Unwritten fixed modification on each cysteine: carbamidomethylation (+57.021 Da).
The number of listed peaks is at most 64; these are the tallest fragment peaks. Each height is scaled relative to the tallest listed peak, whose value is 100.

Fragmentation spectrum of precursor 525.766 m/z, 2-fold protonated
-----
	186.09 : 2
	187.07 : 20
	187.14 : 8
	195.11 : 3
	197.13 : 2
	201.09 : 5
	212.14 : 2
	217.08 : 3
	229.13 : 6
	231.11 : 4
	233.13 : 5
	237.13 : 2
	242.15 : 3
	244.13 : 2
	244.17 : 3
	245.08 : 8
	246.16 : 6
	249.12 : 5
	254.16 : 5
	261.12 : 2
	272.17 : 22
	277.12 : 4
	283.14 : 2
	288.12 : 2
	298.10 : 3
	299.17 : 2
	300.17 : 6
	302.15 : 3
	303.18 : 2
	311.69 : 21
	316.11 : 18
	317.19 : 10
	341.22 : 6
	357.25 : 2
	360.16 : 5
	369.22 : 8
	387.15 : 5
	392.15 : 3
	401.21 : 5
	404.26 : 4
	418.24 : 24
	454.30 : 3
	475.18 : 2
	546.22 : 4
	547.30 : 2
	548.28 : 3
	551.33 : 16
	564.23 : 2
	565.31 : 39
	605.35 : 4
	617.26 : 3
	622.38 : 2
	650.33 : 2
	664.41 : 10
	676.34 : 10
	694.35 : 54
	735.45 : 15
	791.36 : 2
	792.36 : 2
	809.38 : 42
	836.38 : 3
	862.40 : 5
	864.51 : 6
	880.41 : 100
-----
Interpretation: AVADEFTAAR
Certainty: 0.99
Also possible: none
Modified residues: none
Calculated mass: 1049.5142 Da
Share of listed intensity explained: 67%
Protein: Adenylate kinase (LMXM_13_1350, E9APF9)
Precursor neutral mass: 1049.517 Da
Residues the ladder does not order: A1-V2, A9-R10
Fragment matches:
m/z 187.07: int. AD
m/z 217.08: int. DE-CO
m/z 229.13: y2-NH3
m/z 231.11: int. FT-H2O
m/z 242.15: b3
m/z 244.13: int. TAA
m/z 245.08: int. DE
m/z 246.16: y2
m/z 249.12: int. FT
m/z 277.12: int. EF
m/z 298.10: int. ADE-H2O
m/z 300.17: y3-NH3
m/z 316.11: int. ADE
m/z 317.19: y3
m/z 392.15: int. DEF
m/z 401.21: y4-NH3
m/z 418.24: y4
m/z 547.30: y5-H2O
m/z 548.28: y5-NH3
m/z 565.31: y5
m/z 676.34: y6-H2O
m/z 694.35: y6
m/z 791.36: y7-H2O
m/z 792.36: y7-NH3
m/z 809.38: y7
m/z 862.40: y8-H2O
m/z 880.41: y8

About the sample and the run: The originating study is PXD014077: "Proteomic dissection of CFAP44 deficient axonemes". The sample under study is from Leishmania mexicana MHOM/GT/2001/U1103. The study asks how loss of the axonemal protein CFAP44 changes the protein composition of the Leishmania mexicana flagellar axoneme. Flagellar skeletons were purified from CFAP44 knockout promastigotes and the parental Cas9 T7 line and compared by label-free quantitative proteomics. The sample: strain: MHOM/GT/2001/U1103 Cas9 T7; material: flagellar skeletons (axonemes) of promastigotes; genotype: parental (Cas9 T7); extract: detergent- and salt-insoluble flagellar skeleton fraction. The protein sample was treated with trypsin for digestion. The spectra come from Q Exactive, and fragmentation was by HCD.